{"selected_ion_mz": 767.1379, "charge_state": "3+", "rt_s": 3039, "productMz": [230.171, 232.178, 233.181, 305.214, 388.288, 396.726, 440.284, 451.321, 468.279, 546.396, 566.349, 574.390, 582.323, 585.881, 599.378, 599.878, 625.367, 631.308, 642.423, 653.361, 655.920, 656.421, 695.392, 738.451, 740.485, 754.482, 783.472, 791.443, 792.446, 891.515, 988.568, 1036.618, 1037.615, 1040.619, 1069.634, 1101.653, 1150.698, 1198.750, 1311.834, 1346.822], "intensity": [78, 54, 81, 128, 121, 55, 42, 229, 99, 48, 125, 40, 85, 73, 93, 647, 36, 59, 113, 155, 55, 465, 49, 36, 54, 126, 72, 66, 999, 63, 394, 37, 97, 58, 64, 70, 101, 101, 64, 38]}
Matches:
#1 (+304.21)-YNALK(+304.21)IPVPEDK(+304.21) (99%)
PTMs: a TMTpro tag on the N-terminus, a TMTpro tag on K5 and a TMTpro tag on K12
Calculated mass: 2298.3769 Da
Error: +6.5 ppm
Intensity explained: 74%
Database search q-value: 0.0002
Protein match: ATP synthase peripheral stalk subunit d, mitochondrial (Atp5pd, Q9DCX2)
Location: 74-85
Species: Mus musculus
Peak annotations: 451.321 (y1); 566.349 (y2); 695.392 (y3); 792.446 (y4); 396.726 (y4^2); 891.515 (y5); 988.568 (y6); 1101.653 (y7); 468.279 (b1); 582.323 (b2); 653.361 (b3); 1198.750 (b5); 599.878 (b5^2); 1311.834 (b6); 656.421 (b6^2); 754.482 (b8^2); 440.284 (a1); 625.367 (a3); 546.396 (LK(+304.21) internal); 305.214 (cleaved tag)

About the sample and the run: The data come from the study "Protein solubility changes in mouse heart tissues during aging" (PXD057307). The sample was prepared from Mus musculus. For digestion, trypsin was used. Acquisition: HCD on Q Exactive HF.